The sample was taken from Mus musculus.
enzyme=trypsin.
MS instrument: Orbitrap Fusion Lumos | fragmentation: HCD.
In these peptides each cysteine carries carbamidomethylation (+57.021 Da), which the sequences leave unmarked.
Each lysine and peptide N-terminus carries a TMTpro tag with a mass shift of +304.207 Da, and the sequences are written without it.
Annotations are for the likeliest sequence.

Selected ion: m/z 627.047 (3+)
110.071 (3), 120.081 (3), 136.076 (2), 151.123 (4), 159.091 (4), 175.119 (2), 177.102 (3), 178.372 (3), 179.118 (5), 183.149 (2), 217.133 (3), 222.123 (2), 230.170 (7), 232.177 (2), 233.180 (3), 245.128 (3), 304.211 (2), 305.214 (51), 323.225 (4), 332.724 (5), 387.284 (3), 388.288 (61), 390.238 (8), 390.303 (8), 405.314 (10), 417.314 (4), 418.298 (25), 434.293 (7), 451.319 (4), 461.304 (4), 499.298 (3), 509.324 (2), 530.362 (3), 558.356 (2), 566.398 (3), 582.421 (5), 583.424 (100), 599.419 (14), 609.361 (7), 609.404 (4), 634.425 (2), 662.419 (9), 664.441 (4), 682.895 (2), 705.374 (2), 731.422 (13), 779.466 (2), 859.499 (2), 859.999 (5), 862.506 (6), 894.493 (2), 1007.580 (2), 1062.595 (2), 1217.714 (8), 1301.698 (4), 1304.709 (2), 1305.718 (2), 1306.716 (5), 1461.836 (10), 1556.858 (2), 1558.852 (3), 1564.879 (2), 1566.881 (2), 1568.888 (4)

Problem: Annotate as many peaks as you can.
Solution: 120.081: imm F, 175.119: y1, 305.214: whole tag, 332.724: y3++, 390.238: y4++, 390.303: a1, 418.298: b1, 609.361: y8++, 634.425: a3, 662.419: b3, 664.441: y3, 682.895: y9++, 731.422: y10++, 779.466: y4, 894.493: y5, 1007.580: y6, 1217.714: y8, 1461.836: y10

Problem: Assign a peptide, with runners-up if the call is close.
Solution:
- LPFPIIDDKGR [near certain, 99%]

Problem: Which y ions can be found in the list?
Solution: y1, y3, y4, y5, y6, y8, y9 and y10.

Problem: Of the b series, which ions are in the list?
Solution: b1 and b3.

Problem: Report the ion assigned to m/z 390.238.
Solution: That peak, m/z 390.238, is y4++: the last 4 residues (DKGR), charge 2+.